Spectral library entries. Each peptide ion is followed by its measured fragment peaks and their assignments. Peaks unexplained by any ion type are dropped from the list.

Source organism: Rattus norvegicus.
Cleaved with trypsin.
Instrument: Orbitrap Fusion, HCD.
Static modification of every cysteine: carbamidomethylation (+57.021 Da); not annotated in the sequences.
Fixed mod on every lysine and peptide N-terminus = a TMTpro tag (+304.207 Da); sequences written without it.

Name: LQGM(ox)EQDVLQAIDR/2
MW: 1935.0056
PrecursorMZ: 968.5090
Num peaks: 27
158.092 9 y1-NH3
175.119 95 y1
273.119 13 y2-NH3
290.146 6 y2
305.214 44 whole tag
313.187 7 internal-LQA
390.303 53 a1
403.230 6 y3
418.298 83 b1
474.267 17 y4
518.362 11 a2
546.357 36 b2
602.326 9 y5
603.379 14 b3
686.415 11 b4-CH4SO
715.409 12 y6
750.412 6 b4
814.478 100 y7
929.503 11 y8
936.510 25 prec-CH4SO 2+
943.517 8 b6-CH4SO
1057.563 13 y9
1058.542 26 b7-CH4SO
1157.612 9 b8-CH4SO
1186.604 7 y10
1326.663 24 y12-CH4SO
1454.718 7 y13-CH4SO
Reliability: very strong

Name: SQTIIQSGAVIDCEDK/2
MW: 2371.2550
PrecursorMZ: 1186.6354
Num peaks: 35
216.098 5 internal-QS
242.150 4 internal-IQ
305.215 31 whole tag
364.252 11 a1
392.246 50 b1
405.107 5 internal-DCE
451.320 78 y1
492.310 10 a2
502.294 12 b2-H2O
520.305 46 b2
566.347 23 y2
593.358 22 a3
603.342 30 b3-H2O
621.352 87 b3
695.389 5 y3
706.442 25 a4
716.427 22 b4-H2O
734.437 100 b4
819.525 9 a5
847.521 50 b5
855.420 43 y4
970.447 33 y5
975.581 29 b6
1062.608 7 b7
1083.531 26 y6
1101.620 7 b8-H2O
1119.632 6 b8
1162.671 5 a9
1182.597 10 y7
1190.666 11 b9
1253.631 5 y8
1289.735 9 b10
1310.653 7 y9
1397.680 10 y10
1508.725 5 y11-NH3
Reliability: very strong

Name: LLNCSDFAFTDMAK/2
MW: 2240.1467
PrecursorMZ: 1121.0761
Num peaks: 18
120.081 9 F immonium
305.215 44 whole tag
390.304 48 a1
418.298 100 b1
451.320 61 y1
503.388 9 a2
522.357 21 y2
531.383 39 b2
645.426 19 b3
653.398 45 y3
768.424 13 y4
777.459 7 a4
805.454 8 b4
869.472 8 y5
1007.516 45 b6
1016.539 13 y6
1154.582 13 b7
1234.639 11 y8
Reliability: strong